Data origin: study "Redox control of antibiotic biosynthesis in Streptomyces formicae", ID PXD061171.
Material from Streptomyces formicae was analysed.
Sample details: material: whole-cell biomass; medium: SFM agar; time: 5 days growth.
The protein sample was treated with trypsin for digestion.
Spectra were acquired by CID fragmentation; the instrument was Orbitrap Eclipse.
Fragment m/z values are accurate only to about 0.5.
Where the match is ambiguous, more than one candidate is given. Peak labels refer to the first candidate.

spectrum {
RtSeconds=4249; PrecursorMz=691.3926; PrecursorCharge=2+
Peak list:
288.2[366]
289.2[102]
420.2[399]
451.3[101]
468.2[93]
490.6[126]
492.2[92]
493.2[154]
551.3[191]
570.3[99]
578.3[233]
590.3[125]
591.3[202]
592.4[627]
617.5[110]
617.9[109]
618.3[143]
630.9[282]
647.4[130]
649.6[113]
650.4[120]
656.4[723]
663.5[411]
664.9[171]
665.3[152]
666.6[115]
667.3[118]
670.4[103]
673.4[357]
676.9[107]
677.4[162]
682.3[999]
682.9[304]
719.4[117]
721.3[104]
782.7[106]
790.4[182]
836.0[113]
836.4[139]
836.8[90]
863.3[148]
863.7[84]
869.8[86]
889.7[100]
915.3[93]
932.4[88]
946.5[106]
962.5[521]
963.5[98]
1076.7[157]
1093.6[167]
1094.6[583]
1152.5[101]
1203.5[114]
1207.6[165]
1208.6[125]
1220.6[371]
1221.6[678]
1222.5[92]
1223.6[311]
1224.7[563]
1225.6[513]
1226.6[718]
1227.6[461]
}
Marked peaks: 289.2 (y2) | 493.2 (y4) | 592.4 (y5) | 663.5 (y6) | 863.3 (y8) | 962.5 (y9) | 420.2 (b1) | 719.4 (b4) | 790.4 (b5) | 946.5 (b7) | 1093.6 (b8) | 1207.6 (b9) | 578.3 (a3) | 682.3 (precursor-H2O++) | 963.5 (y9 13C) | 1208.6 (b9 13C)
Hits:
- [TMTpro]-DVSLAVGFNR - firm, 99%
PTMs: a TMTpro tag on the N-terminus | Chemical formula: C55[13C]7H101N15[15N]2O18 | Cleavages seen: 8 of 9 | Protein: Oxidoreductase, Gfo/Idh/MocA family (KY5_1070c, A0A291Q3J5) | Species: Streptomyces formicae | Residues whose order the peaks leave open: S3-L4